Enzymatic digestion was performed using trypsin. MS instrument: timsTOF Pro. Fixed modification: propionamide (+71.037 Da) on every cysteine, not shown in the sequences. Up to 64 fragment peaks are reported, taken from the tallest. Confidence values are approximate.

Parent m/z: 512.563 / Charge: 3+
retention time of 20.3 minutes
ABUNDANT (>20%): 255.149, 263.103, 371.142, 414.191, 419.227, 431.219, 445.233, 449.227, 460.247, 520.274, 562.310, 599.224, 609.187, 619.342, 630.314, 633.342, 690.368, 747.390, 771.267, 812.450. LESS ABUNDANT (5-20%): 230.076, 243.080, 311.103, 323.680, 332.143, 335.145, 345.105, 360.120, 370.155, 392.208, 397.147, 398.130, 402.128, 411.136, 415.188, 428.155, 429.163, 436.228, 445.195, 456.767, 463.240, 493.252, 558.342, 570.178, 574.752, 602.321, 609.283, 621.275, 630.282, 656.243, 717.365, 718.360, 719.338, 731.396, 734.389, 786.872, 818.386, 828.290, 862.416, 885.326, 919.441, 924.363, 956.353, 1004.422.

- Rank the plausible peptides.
  - QMQGGDGDGGALGHHV | 99%

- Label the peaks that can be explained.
  230.076 (int(GGD)); 243.080 (b2-NH3); 255.149 (y2); 345.105 (int(GDGD)); 370.155 (b3-H2O); 371.142 (b3-NH3); 392.208 (y3); 428.155 (b4-NH3); 431.219 (y4-H2O); 445.233 (int(LGHH)); 449.227 (y4); 562.310 (y5); 574.752 (y13^2+); 599.224 (b6-H2O); 630.282 (y14-NH3^2+); 633.342 (y6); 656.243 (b7-H2O); 690.368 (y7); 747.390 (y8); 771.267 (b8-H2O); 828.290 (b9-H2O); 862.416 (y9); 885.326 (b10-H2O); 919.441 (y10); 956.353 (b11-H2O)

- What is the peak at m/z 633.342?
  The ion observed at m/z 633.342 is y6. It represents the last 6 residues (ALGHHV), charge 1+.

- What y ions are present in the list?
  y2, y3, y4, y5, y6, y7, y8, y9, y10 and y13.

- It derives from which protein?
  Septin-2 (SEPTIN2, Q15019), residues 346 to 361.

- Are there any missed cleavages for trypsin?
  No missed sites.